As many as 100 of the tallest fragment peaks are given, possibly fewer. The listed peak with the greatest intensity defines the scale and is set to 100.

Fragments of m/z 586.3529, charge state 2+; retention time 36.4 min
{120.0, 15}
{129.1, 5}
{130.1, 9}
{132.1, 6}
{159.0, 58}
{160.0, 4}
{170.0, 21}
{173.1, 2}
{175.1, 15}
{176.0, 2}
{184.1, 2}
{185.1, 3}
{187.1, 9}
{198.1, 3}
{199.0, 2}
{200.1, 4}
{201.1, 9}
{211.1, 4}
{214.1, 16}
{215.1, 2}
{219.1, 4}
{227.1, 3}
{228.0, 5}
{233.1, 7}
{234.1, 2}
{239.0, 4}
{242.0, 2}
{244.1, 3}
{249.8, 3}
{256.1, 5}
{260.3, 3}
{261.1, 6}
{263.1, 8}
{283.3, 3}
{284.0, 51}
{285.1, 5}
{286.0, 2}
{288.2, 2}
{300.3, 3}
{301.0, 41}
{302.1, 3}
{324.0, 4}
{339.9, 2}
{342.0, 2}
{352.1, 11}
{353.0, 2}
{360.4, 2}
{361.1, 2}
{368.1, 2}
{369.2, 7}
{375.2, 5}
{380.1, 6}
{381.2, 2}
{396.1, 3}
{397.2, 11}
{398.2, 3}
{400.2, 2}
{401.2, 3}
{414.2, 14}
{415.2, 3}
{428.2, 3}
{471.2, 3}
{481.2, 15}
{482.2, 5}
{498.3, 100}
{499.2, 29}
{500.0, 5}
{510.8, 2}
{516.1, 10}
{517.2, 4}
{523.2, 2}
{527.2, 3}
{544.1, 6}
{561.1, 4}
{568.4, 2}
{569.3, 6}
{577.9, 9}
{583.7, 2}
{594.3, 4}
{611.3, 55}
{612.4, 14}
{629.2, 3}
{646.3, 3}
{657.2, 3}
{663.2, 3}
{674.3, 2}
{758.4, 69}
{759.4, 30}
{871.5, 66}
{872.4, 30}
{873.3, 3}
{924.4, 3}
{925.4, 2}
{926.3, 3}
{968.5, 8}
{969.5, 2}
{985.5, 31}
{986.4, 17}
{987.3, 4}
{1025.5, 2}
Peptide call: WNLFIPLLR (very strong, 99%)
Modifications: none; Chemical formula: C59H90N14O11; Calculated monoisotopic mass: 1170.6913 Da; Share of listed intensity explained: 63%; Backbone bonds with an ion: 8 of 8; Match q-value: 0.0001; Residues whose order the peaks leave open: none
Annotated peaks:
* 120.0 = imm F
* 175.1 = y1
* 284.0 = b2-NH3
* 288.2 = y2
* 301.0 = b2
* 396.1 = b3-H2O
* 397.2 = b3-NH3
* 398.2 = b3-NH3 iso1
* 401.2 = y3
* 414.2 = b3
* 415.2 = b3 iso1
* 481.2 = y4-NH3
* 482.2 = y4-NH3 iso1
* 498.3 = y4
* 499.2 = y4 iso1
* 561.1 = b4
* 611.3 = y5
* 612.4 = y5 iso1
* 646.3 = a5
* 657.2 = b5-NH3
* 674.3 = b5
* 758.4 = y6
* 759.4 = y6 iso1
* 871.5 = y7
* 872.4 = y7 iso1
* 985.5 = y8
* 986.4 = y8 iso1

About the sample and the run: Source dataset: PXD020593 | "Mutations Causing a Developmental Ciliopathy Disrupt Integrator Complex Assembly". Organisms in this study: Drosophila melanogaster and Homo sapiens. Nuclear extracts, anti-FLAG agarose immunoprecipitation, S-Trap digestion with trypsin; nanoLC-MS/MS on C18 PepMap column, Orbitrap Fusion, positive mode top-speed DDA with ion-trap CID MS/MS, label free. The protease here was trypsin. Measurements were performed with Orbitrap Fusion as the instrument. Fragment m/z values are accurate only to about 0.5.